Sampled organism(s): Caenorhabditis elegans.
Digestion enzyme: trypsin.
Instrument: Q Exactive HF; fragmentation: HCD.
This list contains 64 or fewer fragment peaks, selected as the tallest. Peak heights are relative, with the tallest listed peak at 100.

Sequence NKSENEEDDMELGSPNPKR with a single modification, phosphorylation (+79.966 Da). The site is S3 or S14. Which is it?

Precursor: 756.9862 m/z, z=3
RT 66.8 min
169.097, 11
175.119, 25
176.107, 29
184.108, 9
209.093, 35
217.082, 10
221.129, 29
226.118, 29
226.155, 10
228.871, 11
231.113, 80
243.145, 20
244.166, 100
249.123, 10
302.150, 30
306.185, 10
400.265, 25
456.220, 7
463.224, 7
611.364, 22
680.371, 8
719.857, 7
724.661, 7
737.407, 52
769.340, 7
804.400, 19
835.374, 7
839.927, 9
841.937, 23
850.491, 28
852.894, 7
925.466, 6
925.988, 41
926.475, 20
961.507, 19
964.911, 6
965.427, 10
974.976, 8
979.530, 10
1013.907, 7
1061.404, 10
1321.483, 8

Take y7 at 835.374, b9 at 1061.404 and b11 at 1321.483: this evidence fits S14 and not S3. Modified at S14: NKSENEEDDMELGS(+79.97)PNPKR.

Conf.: 99%
Ion assignments: y1 = 175.119, y3 = 400.265, y5 = 611.364, y5++ = 306.185, y7 = 835.374, y17++ = 1013.907, b2 = 243.145, b9 = 1061.404, b11 = 1321.483, y7-H3PO4 = 737.407, y8-H3PO4 = 850.491, y9-H3PO4 = 979.530, y17-H3PO4++ = 964.911, b2-NH3 = 226.118